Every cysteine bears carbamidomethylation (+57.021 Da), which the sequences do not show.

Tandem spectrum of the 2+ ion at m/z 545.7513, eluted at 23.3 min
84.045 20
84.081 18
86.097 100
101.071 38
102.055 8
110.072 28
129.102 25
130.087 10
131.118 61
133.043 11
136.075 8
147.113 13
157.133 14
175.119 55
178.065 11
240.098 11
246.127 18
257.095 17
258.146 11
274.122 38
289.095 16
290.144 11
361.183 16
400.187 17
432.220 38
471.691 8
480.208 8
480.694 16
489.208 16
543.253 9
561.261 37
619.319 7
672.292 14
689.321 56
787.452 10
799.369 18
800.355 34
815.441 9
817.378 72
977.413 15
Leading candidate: LCQQEAADR [0.99]
Molecular formula: C42H71N15O17S; Mass error: +0.7 ppm; Neutral mass: 1089.488 Da
Peaks accounted for:
E-H2O immonium: 84.045
L/I immonium: 86.097
Q immonium: 101.071
E immonium: 102.055
C(cam) immonium: 133.043
y1: 175.119
a2: 246.127
b2: 274.122
int CQ: 289.095
y2: 290.144
y3: 361.183
y7-H2O²⁺: 400.187
y4: 432.220
y8-H2O²⁺: 480.208
y8-NH3²⁺: 480.694
y8²⁺: 489.208
y5-H2O: 543.253
y5: 561.261
y6-NH3: 672.292
y6: 689.321
y7-H2O: 799.369
y7-NH3: 800.355
y7: 817.378
y8: 977.413

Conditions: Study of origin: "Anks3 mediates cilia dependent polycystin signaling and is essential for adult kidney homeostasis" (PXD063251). Organism(s): Mus musculus. Anti-Anks3 immunoprecipitation with Protein G magnetic beads; SDS-PAGE, 75 kDa band excised, in-gel reduction, alkylation and trypsin digestion; nanoACQUITY C18 nanoLC, Orbitrap HCD MS/MS, label-free quantitation, triplicate injections. Proteolysis: trypsin. Acquired on Q Exactive Plus.